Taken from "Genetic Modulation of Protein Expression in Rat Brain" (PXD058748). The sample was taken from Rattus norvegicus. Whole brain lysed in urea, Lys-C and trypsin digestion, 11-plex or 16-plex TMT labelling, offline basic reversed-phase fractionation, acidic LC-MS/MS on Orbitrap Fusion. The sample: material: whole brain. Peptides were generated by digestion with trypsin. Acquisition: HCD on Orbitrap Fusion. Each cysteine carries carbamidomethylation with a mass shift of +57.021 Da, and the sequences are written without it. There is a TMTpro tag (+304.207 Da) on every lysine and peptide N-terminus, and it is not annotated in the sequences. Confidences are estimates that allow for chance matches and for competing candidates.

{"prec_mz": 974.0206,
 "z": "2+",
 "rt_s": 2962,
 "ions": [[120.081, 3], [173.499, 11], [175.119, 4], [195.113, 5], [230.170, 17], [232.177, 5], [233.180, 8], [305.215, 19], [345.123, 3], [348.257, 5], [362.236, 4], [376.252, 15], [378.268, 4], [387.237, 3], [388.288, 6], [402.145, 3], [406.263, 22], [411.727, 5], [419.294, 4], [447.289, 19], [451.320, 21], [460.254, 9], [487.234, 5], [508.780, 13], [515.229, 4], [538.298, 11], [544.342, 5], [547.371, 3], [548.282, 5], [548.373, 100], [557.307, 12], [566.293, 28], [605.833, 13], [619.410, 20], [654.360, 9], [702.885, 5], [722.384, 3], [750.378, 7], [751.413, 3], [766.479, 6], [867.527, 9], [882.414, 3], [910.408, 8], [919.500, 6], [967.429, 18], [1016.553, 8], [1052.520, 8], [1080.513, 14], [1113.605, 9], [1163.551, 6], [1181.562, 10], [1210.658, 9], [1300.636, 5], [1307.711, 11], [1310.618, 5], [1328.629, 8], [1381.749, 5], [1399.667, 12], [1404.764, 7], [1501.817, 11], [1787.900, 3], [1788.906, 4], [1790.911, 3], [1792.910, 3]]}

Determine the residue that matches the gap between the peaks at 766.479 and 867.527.
The separation is 101.048, consistent with threonine (T) at residue mass 101.048.

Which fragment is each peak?
451.320 -> y1, 548.373 -> y2, 619.410 -> y3, 766.479 -> y4, 867.527 -> y5, 1381.749 -> y10, 406.263 -> b1, 566.293 -> b2, 750.378 -> b4, 910.408 -> b5, 967.429 -> b6, 1080.513 -> b7, 1181.562 -> b8, 1328.629 -> b9, 1399.667 -> b10, 548.282 -> b2-H2O, 1163.551 -> b8-H2O, 1310.618 -> b9-H2O, 378.268 -> a1, 538.298 -> a2, 722.384 -> a4, 882.414 -> a5, 1052.520 -> a7, 1300.636 -> a9, 345.123 -> int(CPS), 402.145 -> int(PSCG), 515.229 -> int(PSCGI), 120.081 -> Imm-F, 305.215 -> whole tag

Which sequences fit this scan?
TCPSCGITFAPK
How sure: very high, 99%
Alternatives: none in contention
Further peaks fit a co-eluting peptide: AAPPPPPPPPPPLGADR, charge 2, m/z 974.55; its peaks: 175.119 -> y1, 447.289 -> b2, 544.342 -> b3, 919.500 -> y9, 1016.553 -> y10, 1113.605 -> y11, 1210.658 -> y12, 1307.711 -> y13, 1404.764 -> y14, 1501.817 -> y15